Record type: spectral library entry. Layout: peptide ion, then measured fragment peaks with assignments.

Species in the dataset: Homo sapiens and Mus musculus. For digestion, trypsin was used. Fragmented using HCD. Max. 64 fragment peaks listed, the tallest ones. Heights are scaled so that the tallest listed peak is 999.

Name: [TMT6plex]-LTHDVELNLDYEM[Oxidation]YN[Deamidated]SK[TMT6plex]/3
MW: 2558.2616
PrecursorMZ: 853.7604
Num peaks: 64
136.0749 106 immonium Y
228.1331 83 internal LN
229.1180 37 internal VE
230.1694 284 intact tag
251.1021 52
259.0737 50 internal EM[Oxidation]-H2O
277.0849 48 internal EM[Oxidation]
277.1862 51
283.1112 40
291.1841 82 b3++
293.1122 41 internal YE
312.7043 49
343.1604 36 internal NLD
343.2529 57 b1+
348.6970 839 b4++
376.2748 297 y1+
384.2336 140
398.2312 330 b5++
404.7508 40
444.3020 109 b2+
448.7542 111
456.2407 33
462.2475 33
462.7525 999 b6++
463.3077 877 y2+
473.3287 74
496.2841 51
505.2991 34
512.2361 43
519.2949 286 b7++
532.3288 47
553.8089 55
561.3098 46 y3-NH3+
562.3192 86
567.8036 56 b8-NH3++
576.3162 321 b8++
577.3268 39
578.3345 563 y3+
581.3608 103 b3+
632.8572 106 b9++
681.3642 52 b10-H2O++
681.8602 152 b10-NH3++
690.3717 226 b10++
696.3877 370 b4+
709.4211 35
741.3964 349 y4+
760.4282 34
761.4393 44
795.4540 191 b5+
796.4677 38
808.4941 33
824.4321 161 y5-CH4SO+
825.4208 35
888.4288 51 y5+
896.5035 49 a6+
924.4980 259 b6+
935.4578 35
953.4745 113 y6-CH4SO+
1017.4801 43 y6+
1037.5779 102 b7+
1116.5350 81 y7-CH4SO+
1151.6223 112 b8+
1231.5771 71
1379.7373 77 b10+
Probability correct: 99%

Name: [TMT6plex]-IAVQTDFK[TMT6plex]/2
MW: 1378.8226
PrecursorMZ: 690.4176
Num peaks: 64
110.0707 77
120.0803 99 immonium F
136.0757 27
173.1493 57
175.1188 67
176.1587 47
186.1522 37
188.1590 61
213.0873 36
230.1698 999 intact tag
248.1806 149
273.2117 37
301.2071 25
313.2439 30
315.2594 168 a1+
330.2708 26
343.2547 212 b1+
376.2760 339 y1+
377.2368 44
386.2995 37 a2+
414.2920 201 b2+
432.2299 24
485.3669 28 a3+
491.2862 208
513.3608 121 b3+
523.3450 236 y2+
534.3445 46
537.3170 127
559.3334 42
560.3271 43
605.8462 46
606.3491 63
638.3707 50 y3+
641.4182 59 b4+
652.8491 48
655.3774 25
658.3674 80
661.3691 23
663.3898 27
681.4090 33 parent-H2O++
703.3737 55
704.3582 24
712.3961 24
716.8850 45
718.4000 49
739.4234 77 y4+
747.4185 37
759.9033 32
773.9024 126
789.4355 48
816.4442 32
816.9493 37
857.4952 91 b6+
867.4817 53 y5+
947.4297 50
966.5517 44 y6+
1004.5670 29 b7+
1037.5880 111 y7+
1150.6650 32
1221.7017 55
1222.7026 116
1223.6842 35
1224.7076 54
1225.7059 77
Probability correct: 99%

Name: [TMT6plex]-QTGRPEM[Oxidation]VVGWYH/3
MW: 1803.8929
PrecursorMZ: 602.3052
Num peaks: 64
110.0710 481 immonium H
120.0803 49
136.0754 279 immonium Y
156.0765 999 y1+
159.0915 307 immonium W
175.1187 88
176.1599 40
188.1589 48
230.1701 505 intact tag
235.1180 43
248.1807 148
273.2115 39
301.1294 61 y2-H2O+
301.2082 48
319.1403 159 y2+
336.7049 52 b4++
343.2540 61
358.2278 51 b1+
376.2766 385
391.7227 71
396.7145 72
435.7537 65
440.2475 69
449.7519 60 b6++
471.3128 37
489.3568 38
495.7635 41
505.3233 45
513.8005 166
526.8055 49
540.8038 90
543.3380 46
557.3535 46
558.8054 80
572.8058 62 b8++
576.3429 81
580.9742 85 parent-CH4SO+++
590.3385 130
593.3583 47
593.8517 44
604.8517 43
618.8504 465
622.3387 51 b9++
645.3747 57
647.3521 70
650.8499 210 b10++
655.3724 64 b4-NH3+
675.3990 44
690.3923 41
697.8929 393
711.8906 199
729.8945 200
743.8931 85 b11++
779.4228 115
793.4215 90
828.4683 51
861.4637 40
879.4861 53
1029.5673 37
1045.5884 57
1046.6030 196
1049.6031 90
1236.6908 119 b10-CH4SO+
1300.6996 49 b10+
Probability correct: 99%